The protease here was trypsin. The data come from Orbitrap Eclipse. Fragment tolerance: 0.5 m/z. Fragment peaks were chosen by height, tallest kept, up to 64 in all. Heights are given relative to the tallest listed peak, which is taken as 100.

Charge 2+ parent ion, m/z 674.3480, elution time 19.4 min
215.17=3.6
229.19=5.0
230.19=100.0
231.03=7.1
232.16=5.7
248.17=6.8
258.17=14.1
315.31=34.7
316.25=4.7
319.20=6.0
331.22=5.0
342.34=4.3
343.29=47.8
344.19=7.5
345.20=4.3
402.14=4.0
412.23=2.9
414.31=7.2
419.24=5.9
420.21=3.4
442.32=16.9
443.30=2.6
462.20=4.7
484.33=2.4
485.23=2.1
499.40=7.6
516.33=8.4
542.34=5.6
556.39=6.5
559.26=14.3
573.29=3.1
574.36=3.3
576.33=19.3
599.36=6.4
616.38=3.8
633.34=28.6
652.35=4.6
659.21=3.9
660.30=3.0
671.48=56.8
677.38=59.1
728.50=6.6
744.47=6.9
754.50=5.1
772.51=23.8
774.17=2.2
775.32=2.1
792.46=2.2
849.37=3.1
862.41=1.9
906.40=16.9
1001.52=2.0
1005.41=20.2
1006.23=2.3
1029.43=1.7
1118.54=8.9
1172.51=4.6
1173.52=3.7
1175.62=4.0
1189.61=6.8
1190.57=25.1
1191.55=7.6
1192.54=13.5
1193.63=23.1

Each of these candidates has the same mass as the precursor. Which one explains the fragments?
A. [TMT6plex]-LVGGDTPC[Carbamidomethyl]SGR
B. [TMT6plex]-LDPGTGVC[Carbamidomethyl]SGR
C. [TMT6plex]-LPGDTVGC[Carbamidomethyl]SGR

Final answer: A, [TMT6plex]-LVGGDTPC[Carbamidomethyl]SGR. How many b and y ions does each candidate match? 16 for A, 6 for B and 6 for C.

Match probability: 0.99
Annotation: 232.16: y2, 319.20: y3, 576.33: y5, 677.38: y6, 792.46: y7, 849.37: y8, 906.40: y9, 1005.41: y10, 343.29: b1, 442.32: b2, 499.40: b3, 556.39: b4, 671.48: b5, 772.51: b6, 1029.43: b8, 215.17: y2-17, 462.20: y4-17, 559.26: y5-17, 754.50: b6-18, 315.31: a1, 414.31: a2, 744.47: a6, 443.30: b2+i, 1006.23: y10+i